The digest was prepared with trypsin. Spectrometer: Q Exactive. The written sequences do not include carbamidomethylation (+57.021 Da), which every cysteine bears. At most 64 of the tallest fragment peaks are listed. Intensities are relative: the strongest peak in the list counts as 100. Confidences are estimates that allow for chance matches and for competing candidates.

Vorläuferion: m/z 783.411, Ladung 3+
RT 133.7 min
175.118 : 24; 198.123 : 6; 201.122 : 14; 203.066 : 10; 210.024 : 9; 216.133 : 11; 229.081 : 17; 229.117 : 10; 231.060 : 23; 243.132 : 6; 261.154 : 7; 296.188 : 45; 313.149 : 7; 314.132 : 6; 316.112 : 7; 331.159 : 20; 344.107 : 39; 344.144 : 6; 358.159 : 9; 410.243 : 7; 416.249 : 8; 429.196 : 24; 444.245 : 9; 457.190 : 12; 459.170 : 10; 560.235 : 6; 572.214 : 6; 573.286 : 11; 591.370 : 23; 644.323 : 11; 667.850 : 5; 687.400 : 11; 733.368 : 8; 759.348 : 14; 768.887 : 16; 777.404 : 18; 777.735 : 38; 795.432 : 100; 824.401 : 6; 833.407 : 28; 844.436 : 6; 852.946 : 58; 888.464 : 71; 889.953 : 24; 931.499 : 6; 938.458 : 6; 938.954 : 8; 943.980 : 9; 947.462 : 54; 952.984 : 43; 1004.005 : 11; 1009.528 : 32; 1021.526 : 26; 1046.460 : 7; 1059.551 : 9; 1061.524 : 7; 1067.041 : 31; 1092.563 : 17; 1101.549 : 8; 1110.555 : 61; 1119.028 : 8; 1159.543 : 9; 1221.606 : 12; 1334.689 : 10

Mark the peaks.
175.12 y1 | 198.12 b2-H2O | 201.12 internal DL-CO | 203.07 internal SD | 216.13 b2 | 229.12 internal DL | 243.13 internal LE | 296.19 y4^2+ | 313.15 b3-H2O | 314.13 b3-NH3 | 316.11 internal EAN(+0.98) | 331.16 b3 | 358.16 internal DLE | 410.24 y6^2+ | 416.25 a4 | 429.20 internal DLEA | 444.25 b4 | 573.29 b5 | 591.37 y4 | 644.32 b6 | 687.40 y11^2+ | 759.35 b7 | 777.40 precursor-H2O^3+ | 777.74 precursor-NH3^3+ | 795.43 y13^2+ | 844.44 y14-NH3^2+ | 852.95 y14^2+ | 888.46 y15^2+ | 931.50 y7-NH3 | 943.98 y16-H2O^2+ | 952.98 y16^2+ | 1009.53 y17^2+ | 1046.46 b10 | 1059.55 y8-NH3 | 1067.04 y18^2+ | 1101.55 y19-H2O^2+ | 1110.56 y19^2+ | 1159.54 b11

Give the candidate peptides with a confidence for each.
#1 KSDLEAN(+0.98)SEALIQEIDFLRR: 99%

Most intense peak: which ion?
Identity of m/z 795.432: y13^2+ - the last 13 residues (SEALIQEIDFLRR), charge 2+.

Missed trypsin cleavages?
The count is 2, after K1 and R19.